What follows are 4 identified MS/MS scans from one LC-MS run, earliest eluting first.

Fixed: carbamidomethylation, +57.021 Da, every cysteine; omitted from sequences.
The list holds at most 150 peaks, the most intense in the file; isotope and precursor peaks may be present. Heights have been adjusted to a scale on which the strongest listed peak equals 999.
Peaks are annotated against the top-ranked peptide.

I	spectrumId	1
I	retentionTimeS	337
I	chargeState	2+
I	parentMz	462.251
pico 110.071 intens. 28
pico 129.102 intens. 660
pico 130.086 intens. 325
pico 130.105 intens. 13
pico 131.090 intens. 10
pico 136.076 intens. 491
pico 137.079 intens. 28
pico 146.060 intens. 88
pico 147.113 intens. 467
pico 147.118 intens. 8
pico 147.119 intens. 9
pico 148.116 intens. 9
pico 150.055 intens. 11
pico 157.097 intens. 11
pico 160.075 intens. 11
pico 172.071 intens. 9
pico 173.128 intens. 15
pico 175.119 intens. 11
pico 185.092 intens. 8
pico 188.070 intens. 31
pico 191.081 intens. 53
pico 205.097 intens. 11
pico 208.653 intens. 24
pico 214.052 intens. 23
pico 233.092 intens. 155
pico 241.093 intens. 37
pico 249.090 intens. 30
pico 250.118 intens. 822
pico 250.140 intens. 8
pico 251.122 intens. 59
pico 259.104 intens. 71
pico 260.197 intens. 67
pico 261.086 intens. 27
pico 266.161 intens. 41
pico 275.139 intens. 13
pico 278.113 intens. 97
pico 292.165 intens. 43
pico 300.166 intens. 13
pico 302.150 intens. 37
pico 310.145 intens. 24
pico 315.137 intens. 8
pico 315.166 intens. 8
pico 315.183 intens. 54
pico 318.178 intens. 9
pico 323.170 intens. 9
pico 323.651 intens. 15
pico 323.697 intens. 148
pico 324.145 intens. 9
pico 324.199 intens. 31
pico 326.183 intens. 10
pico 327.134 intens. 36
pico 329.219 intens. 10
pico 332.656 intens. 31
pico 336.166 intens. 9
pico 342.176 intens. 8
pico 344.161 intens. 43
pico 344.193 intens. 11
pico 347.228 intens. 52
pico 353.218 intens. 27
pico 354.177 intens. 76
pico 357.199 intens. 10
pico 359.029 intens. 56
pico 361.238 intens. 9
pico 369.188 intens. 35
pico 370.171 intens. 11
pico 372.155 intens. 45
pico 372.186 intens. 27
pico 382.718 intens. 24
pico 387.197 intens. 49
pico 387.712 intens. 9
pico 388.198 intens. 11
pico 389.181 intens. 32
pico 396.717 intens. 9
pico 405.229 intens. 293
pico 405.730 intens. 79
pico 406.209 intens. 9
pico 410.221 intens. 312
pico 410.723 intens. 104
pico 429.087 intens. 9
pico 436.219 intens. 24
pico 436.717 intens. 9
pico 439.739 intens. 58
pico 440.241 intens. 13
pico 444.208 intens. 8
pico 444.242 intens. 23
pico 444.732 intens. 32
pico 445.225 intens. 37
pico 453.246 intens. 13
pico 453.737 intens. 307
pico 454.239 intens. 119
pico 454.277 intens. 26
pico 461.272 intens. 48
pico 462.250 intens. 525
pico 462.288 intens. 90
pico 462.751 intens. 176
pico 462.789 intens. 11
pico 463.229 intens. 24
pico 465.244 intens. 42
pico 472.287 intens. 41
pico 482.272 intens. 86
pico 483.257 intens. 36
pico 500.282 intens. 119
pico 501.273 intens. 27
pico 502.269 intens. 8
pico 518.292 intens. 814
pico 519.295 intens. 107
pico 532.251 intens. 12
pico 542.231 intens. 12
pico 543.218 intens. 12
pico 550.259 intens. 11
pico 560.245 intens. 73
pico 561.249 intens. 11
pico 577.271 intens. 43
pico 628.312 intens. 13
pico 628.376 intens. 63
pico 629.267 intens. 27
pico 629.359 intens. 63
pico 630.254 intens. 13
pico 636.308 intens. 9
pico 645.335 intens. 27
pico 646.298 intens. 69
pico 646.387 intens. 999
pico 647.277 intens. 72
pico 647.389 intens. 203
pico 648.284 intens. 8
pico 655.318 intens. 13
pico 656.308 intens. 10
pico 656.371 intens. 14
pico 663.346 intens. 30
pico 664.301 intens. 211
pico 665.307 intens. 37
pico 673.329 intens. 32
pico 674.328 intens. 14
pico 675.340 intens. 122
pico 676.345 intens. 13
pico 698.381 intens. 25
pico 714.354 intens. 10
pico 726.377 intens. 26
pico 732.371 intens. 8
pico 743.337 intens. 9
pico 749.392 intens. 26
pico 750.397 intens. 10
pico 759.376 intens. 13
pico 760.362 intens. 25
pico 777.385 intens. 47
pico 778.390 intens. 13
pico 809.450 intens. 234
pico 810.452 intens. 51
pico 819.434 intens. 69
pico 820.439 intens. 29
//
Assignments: 147.11 [y1 +K], 260.20 [y2 +I], 347.23 [y3 +S], 518.29 [y5 +GN], 646.39 [y6 +K], 323.70 [y6++], 809.45 [y7 +Y], 405.23 [y7++], 278.11 [b2 +NY], 406.21 [b3 +K], 577.27 [b5 +GN], 664.30 [b6 +S], 332.66 [b6++], 777.39 [b7 +I], 129.10 [y1-H2O], 130.09 [y1-NH3], 329.22 [y3-H2O], 444.24 [y4-NH3], 500.28 [y5-H2O], 628.38 [y6-H2O], 629.36 [y6-NH3], 315.18 [y6-NH3++], 396.72 [y7-NH3++], 261.09 [b2-NH3], 389.18 [b3-NH3], 560.25 [b5-NH3], 646.30 [b6-H2O], 647.28 [b6-NH3], 323.65 [b6-H2O++], 324.15 [b6-NH3++], 759.38 [b7-H2O], 760.36 [b7-NH3], 250.12 [a2], 636.31 [a6], 749.39 [a7], 453.25 [parent-H2O++], 453.74 [parent-NH3++], 462.25 [parent++], 172.07 [int. GN], 241.09 [int. GNS-H2O], 259.10 [int. GNS], 292.17 [int. YK], 300.17 [int. KGN], 315.17 [int. NSI], 372.19 [int. GNSI], 387.20 [int. KGNS], 463.23 [int. YKGN], 136.08 [Imm-Y], 130.11 [y1-H2O isotope], 131.09 [y1-NH3 isotope], 137.08 [Imm-Y isotope], 148.12 [y1 isotope], 251.12 [a2 isotope], 324.20 [y6++ isotope], 388.20 [int. KGNS isotope], 405.73 [y7++ isotope], 454.24 [parent-NH3++ isotope], 462.75 [parent++ isotope], 519.30 [y5 isotope], 561.25 [b5-NH3 isotope], 647.39 [y6 isotope], 648.28 [b6-NH3 isotope], 665.31 [b6 isotope], 750.40 [a7 isotope], 778.39 [b7 isotope], 810.45 [y7 isotope]
Candidates:
#1 NYKGNSIK (0.99)

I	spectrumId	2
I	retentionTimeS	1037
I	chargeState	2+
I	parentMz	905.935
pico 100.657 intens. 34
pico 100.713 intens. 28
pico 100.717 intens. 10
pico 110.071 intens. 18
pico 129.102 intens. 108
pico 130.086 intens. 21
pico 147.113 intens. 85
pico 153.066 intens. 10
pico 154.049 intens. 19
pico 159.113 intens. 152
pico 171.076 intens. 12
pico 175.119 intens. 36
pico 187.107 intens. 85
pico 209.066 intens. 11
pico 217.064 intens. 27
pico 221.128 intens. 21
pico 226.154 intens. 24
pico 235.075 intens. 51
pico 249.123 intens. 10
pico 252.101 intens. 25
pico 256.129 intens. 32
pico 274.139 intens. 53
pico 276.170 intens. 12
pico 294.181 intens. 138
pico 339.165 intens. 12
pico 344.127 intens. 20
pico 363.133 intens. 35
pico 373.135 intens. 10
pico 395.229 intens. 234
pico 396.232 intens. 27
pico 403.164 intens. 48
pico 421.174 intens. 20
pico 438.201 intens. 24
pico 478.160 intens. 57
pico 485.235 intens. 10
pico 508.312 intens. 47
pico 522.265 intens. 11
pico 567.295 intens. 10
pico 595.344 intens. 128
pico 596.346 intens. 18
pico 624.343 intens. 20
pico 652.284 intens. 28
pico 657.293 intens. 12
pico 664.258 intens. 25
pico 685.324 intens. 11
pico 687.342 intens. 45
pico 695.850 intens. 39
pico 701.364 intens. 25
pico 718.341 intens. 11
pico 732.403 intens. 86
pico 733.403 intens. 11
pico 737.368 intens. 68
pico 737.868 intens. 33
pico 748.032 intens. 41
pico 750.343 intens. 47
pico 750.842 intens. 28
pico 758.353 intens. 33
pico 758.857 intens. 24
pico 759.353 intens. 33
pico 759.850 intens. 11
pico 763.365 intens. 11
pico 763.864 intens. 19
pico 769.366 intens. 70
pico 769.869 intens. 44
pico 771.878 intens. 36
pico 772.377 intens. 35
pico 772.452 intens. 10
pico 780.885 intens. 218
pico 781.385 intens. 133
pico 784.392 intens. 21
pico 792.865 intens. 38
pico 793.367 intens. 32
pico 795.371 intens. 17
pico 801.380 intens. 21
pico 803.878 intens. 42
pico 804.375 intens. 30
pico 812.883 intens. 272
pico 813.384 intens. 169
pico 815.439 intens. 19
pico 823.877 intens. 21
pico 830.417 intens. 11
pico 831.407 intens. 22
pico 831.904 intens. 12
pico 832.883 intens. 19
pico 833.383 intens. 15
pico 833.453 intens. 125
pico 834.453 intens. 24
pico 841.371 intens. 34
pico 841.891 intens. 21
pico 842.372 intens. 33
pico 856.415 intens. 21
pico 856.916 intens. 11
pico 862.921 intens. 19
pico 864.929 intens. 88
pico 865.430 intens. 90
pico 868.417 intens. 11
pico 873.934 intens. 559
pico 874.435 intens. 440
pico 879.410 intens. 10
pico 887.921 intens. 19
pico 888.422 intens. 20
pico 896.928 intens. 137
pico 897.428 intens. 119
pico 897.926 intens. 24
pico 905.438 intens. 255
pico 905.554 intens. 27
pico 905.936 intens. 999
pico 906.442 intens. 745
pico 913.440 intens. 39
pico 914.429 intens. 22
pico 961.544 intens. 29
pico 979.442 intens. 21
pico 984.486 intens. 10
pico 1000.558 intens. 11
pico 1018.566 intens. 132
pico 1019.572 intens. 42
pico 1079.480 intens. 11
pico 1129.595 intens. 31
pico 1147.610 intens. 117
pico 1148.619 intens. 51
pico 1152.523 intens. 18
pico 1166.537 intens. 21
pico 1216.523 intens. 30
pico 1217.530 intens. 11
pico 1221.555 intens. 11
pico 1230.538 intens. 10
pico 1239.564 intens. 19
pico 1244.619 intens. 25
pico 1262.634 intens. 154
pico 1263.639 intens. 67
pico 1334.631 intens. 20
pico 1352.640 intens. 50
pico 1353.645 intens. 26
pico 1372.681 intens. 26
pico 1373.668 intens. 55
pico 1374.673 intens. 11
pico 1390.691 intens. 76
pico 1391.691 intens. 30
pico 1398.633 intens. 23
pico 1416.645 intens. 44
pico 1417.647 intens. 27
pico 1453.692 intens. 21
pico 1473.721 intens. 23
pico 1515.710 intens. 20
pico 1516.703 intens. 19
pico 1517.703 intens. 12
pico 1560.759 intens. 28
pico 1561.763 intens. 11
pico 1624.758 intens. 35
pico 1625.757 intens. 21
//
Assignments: 147.11 [y1 +K], 294.18 [y2 +F], 395.23 [y3 +T], 508.31 [y4 +I], 595.34 [y5 +S], 732.40 [y6 +H], 833.45 [y7 +T], 961.54 [y8 +K], 1018.57 [y9 +G], 1147.61 [y10 +E], 1262.63 [y11 +D], 1390.69 [y12 +Q], 695.85 [y12++], 769.37 [y13++ +M(ox)], 1624.76 [y14 +S], 812.88 [y14++], 187.11 [b2 +SV], 274.14 [b3 +S], 421.17 [b4 +M(ox)], 664.26 [b6 +QD], 1216.52 [b11], 652.28 [b12++ +S], 1416.65 [b13 +I], 759.35 [b14++ +T], 832.88 [b15++ +F], 129.10 [y1-H2O], 130.09 [y1-NH3], 276.17 [y2-H2O], 815.44 [y7-H2O], 1000.56 [y9-H2O], 1129.60 [y10-H2O], 1244.62 [y11-H2O], 1372.68 [y12-H2O], 1373.67 [y12-NH3], 687.34 [y12-NH3++], 1473.72 [y13-CH4SO], 737.37 [y13-CH4SO++], 1560.76 [y14-CH4SO], 780.89 [y14-CH4SO++], 803.88 [y14-H2O++], 256.13 [b3-H2O], 403.16 [b4-H2O], 485.24 [b5-CH4SO], 1152.52 [b11-CH4SO], 1239.56 [b12-CH4SO], 1352.64 [b13-CH4SO], 1398.63 [b13-H2O], 1453.69 [b14-CH4SO], 750.34 [b14-H2O++], 823.88 [b15-H2O++], 159.11 [a2], 873.93 [parent-CH4SO++], 896.93 [parent-H2O++], 905.94 [parent++], 217.06 [int. SM(ox)-H2O], 221.13 [int. TF-CO], 235.08 [int. SM(ox)], 249.12 [int. TF], 363.13 [int. SM(ox)Q], 373.14 [int. QDE], 478.16 [int. SM(ox)QD], 110.07 [Imm-H], 396.23 [y3 isotope], 596.35 [y5 isotope], 733.40 [y6 isotope], 737.87 [y13-CH4SO++ isotope], 750.84 [b14-H2O++ isotope], 759.85 [b14++ isotope], 769.87 [y13++ isotope], 781.39 [y14-CH4SO++ isotope], 804.38 [y14-H2O++ isotope], 813.38 [y14++ isotope], 833.38 [b15++ isotope], 834.45 [y7 isotope], 874.44 [parent-CH4SO++ isotope], 897.43 [parent-H2O++ isotope], 897.93 [parent-H2O++ 2nd isotope], 906.44 [parent++ isotope], 1019.57 [y9 isotope], 1148.62 [y10 isotope], 1217.53 [b11 isotope], 1263.64 [y11 isotope], 1353.65 [b13-CH4SO isotope], 1374.67 [y12-NH3 isotope], 1391.69 [y12 isotope], 1417.65 [b13 isotope], 1561.76 [y14-CH4SO isotope], 1625.76 [y14 isotope]
Candidates:
#1 SVSM(ox)QDEGKTHSITFK (0.99)

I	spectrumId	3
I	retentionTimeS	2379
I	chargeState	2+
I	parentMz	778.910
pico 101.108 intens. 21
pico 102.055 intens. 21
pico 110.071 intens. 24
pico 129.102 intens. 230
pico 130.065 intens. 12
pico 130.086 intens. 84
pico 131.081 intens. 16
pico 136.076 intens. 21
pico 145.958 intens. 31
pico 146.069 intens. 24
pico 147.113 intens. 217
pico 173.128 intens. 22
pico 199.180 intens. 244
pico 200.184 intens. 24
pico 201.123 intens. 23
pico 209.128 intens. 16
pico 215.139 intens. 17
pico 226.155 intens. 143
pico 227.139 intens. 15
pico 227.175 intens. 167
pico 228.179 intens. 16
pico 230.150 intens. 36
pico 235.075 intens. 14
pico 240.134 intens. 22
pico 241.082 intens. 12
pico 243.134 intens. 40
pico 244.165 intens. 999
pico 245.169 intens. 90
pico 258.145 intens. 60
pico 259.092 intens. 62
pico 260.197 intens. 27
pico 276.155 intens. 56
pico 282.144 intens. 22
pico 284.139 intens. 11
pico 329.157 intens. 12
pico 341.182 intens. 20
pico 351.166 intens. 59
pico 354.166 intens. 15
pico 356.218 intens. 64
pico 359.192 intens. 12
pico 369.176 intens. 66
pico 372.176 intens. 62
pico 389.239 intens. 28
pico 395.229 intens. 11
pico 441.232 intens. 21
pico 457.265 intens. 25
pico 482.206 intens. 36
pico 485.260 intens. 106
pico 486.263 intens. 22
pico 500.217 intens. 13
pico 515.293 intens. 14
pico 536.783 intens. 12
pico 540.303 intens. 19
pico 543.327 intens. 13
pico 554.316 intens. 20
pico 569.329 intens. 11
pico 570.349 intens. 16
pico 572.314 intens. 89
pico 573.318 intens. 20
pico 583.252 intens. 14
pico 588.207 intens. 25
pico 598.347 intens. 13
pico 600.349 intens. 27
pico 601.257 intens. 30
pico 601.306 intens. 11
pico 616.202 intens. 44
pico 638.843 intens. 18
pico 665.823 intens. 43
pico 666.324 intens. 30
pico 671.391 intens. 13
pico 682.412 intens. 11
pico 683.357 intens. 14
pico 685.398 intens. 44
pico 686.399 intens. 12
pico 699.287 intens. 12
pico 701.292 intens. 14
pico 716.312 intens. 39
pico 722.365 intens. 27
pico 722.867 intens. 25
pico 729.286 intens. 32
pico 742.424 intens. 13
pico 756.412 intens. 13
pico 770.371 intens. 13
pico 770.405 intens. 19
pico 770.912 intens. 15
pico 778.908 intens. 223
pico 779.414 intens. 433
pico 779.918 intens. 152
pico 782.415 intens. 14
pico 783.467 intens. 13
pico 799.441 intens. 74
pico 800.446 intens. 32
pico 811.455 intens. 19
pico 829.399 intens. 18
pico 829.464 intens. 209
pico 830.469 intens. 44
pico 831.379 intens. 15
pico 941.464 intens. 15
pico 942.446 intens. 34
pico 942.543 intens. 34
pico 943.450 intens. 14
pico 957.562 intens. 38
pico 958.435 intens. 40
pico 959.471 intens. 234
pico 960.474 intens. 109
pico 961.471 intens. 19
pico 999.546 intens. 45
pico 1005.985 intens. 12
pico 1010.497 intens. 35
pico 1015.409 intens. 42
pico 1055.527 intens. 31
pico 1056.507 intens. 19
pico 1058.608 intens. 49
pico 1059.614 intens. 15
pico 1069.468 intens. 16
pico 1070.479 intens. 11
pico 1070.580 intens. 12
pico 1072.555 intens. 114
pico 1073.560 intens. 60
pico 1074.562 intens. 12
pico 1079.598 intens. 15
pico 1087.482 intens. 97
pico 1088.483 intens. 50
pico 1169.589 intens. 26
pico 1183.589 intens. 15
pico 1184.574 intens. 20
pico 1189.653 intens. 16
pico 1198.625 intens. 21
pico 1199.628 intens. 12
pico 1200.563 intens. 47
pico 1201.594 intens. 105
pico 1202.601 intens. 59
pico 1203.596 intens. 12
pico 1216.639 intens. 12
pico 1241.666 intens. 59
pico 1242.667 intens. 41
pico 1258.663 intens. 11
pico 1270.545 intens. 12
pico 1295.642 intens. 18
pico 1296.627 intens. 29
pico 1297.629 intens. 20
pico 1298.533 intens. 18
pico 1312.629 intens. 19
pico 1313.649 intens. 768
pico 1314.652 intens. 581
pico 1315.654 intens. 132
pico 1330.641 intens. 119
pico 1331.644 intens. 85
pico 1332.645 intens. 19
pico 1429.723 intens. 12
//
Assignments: 147.11 [y1 +K], 244.17 [y2 +P], 359.19 [y3 +D], 515.29 [y4 +R], 572.31 [y5 +G], 685.40 [y6 +L], 799.44 [y7 +N], 959.47 [y8 +C], 1072.56 [y9 +I], 536.78 [y9++], 1201.59 [y10 +E], 601.31 [y10++], 1330.64 [y11 +E], 665.82 [y11++], 722.37 [y12++ +L], 227.18 [b2 +LL], 356.22 [b3 +E], 485.26 [b4 +E], 598.35 [b5 +I], 1198.63 [b10], 1313.65 [b11 +D], 129.10 [y1-H2O], 130.09 [y1-NH3], 226.16 [y2-H2O], 227.14 [y2-NH3], 341.18 [y3-H2O], 782.42 [y7-NH3], 941.46 [y8-H2O], 942.45 [y8-NH3], 1055.53 [y9-NH3], 1183.59 [y10-H2O], 1184.57 [y10-NH3], 1312.63 [y11-H2O], 1295.64 [b11-H2O], 1296.63 [b11-NH3], 199.18 [a2], 457.27 [a4], 570.35 [a5], 778.91 [parent++], 215.14 [int. LE-CO], 241.08 [int. EE-H2O], 243.13 [int. LE], 259.09 [int. EE], 329.16 [int. GRD], 354.17 [int. LEE-H2O], 372.18 [int. LEE], 101.11 [Imm-K], 102.06 [Imm-E], 200.18 [a2 isotope], 228.18 [b2 isotope], 245.17 [y2 isotope], 486.26 [b4 isotope], 573.32 [y5 isotope], 666.32 [y11++ isotope], 686.40 [y6 isotope], 722.87 [y12++ isotope], 800.45 [y7 isotope], 943.45 [y8-NH3 isotope], 960.47 [y8 isotope], 961.47 [y8 2nd isotope], 1073.56 [y9 isotope], 1074.56 [y9 2nd isotope], 1199.63 [b10 isotope], 1202.60 [y10 isotope], 1203.60 [y10 2nd isotope], 1297.63 [b11-NH3 isotope], 1314.65 [b11 isotope], 1315.65 [b11 2nd isotope], 1331.64 [y11 isotope], 1332.65 [y11 2nd isotope]
Candidates:
#1 LLEEICNLGRDPK (0.99)

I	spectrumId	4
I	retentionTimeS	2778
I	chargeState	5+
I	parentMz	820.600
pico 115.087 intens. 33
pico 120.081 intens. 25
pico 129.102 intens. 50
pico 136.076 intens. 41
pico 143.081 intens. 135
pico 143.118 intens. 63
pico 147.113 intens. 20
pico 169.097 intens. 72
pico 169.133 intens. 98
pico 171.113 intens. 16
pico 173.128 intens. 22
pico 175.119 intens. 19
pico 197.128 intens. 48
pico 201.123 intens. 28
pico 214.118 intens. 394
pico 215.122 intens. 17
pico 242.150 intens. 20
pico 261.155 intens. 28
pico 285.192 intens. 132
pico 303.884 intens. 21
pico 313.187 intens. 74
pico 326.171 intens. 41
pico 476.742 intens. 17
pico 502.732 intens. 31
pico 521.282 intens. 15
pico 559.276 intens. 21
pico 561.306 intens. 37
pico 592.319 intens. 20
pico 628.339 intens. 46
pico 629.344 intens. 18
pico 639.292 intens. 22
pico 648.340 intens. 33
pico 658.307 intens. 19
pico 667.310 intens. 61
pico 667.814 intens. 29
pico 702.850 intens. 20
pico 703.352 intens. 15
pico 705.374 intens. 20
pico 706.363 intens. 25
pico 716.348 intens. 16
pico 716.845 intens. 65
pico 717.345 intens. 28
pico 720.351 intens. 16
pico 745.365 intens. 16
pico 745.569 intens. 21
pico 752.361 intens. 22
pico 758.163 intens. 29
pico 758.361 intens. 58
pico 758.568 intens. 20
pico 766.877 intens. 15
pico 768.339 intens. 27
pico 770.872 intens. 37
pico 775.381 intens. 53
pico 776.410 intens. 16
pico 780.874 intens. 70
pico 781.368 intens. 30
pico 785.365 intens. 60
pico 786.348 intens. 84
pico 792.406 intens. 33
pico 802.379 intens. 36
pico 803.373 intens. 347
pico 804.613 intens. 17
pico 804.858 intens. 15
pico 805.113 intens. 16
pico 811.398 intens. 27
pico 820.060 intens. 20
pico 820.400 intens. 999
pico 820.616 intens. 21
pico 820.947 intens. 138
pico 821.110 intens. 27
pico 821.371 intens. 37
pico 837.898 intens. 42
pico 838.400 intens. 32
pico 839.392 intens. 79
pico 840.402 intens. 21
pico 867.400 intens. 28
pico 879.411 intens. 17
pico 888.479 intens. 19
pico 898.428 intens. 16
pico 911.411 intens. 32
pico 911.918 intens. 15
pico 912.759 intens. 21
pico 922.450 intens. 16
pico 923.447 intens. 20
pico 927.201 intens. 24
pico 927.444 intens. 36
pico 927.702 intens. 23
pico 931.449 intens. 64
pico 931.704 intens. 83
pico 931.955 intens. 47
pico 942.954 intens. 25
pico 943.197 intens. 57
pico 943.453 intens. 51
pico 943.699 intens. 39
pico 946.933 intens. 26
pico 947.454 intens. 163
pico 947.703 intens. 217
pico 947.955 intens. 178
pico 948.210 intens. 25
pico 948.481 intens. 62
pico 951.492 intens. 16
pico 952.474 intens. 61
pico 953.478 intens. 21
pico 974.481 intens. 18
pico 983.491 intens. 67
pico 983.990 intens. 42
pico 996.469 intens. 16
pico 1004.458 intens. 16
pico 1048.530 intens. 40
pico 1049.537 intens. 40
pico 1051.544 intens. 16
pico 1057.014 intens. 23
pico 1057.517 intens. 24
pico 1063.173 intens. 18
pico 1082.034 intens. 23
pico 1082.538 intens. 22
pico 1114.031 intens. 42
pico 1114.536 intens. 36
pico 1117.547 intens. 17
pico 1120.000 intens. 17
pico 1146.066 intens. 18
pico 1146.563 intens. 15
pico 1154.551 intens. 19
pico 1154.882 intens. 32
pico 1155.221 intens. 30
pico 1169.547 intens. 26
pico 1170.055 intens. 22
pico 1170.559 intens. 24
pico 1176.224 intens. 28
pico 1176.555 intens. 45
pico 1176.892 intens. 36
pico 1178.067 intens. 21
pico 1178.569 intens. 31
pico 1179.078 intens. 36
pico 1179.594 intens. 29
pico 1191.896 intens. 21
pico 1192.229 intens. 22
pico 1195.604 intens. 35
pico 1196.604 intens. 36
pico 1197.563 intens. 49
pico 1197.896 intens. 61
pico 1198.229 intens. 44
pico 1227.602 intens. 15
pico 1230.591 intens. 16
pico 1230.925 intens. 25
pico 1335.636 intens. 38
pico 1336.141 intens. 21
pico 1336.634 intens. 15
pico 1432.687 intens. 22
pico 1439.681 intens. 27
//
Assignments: 147.11 [y1 +K], 261.16 [y2 +N], 752.36 [y6], 839.39 [y7 +S], 952.47 [y8 +L], 476.74 [y8++], 1051.54 [y9 +V], 983.49 [y17++], 1057.01 [y18++ +M(ox)], 1114.03 [y19++ +N], 1178.07 [y20++ +Q], 1227.60 [y21++ +V], 1335.64 [y23++ +SE], 1154.55 [y29+++], 1197.56 [y30+++ +E], 1230.59 [y31+++ +V], 143.08 [b2 +AA], 214.12 [b3 +A], 313.19 [b4 +V], 129.10 [y1-H2O], 888.48 [y8-CH4SO], 702.85 [y12-NH3++], 951.49 [y17-CH4SO++], 974.48 [y17-H2O++], 1082.03 [y19-CH4SO++], 1146.07 [y20-CH4SO++], 1169.55 [y20-NH3++], 1195.60 [y21-CH4SO++], 706.36 [b13-H2O++], 115.09 [a2], 285.19 [a4], 242.15 [int. AAV], 326.17 [int. PVE], 120.08 [Imm-F], 215.12 [b3 isotope], 703.35 [y12-NH3++ isotope], 840.40 [y7 isotope], 953.48 [y8 isotope], 983.99 [y17++ isotope], 1057.52 [y18++ isotope], 1082.54 [y19-CH4SO++ isotope], 1114.54 [y19++ isotope], 1146.56 [y20-CH4SO++ isotope], 1154.88 [y29+++ isotope], 1155.22 [y29+++ 2nd isotope], 1170.06 [y20-NH3++ isotope], 1170.56 [y20-NH3++ 2nd isotope], 1178.57 [y20++ isotope], 1179.08 [y20++ 2nd isotope], 1197.90 [y30+++ isotope], 1198.23 [y30+++ 2nd isotope], 1230.93 [y31+++ isotope], 1336.14 [y23++ isotope], 1336.63 [y23++ 2nd isotope]
Candidates:
#1 AAAVPVEFQEHHLSEVQNM(ox)ASEEKLEQVLSSM(ox)KENK (0.90)

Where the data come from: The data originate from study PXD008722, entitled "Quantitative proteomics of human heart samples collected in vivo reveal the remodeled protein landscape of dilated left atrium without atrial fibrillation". Sample origin: Homo sapiens. Conditions of this sample: material: right atrium biopsy; clinical group: mitral valve regurgitation; fraction: 1. The proteins were cleaved with trypsin. Recorded with HCD fragmentation (instrument: Q Exactive).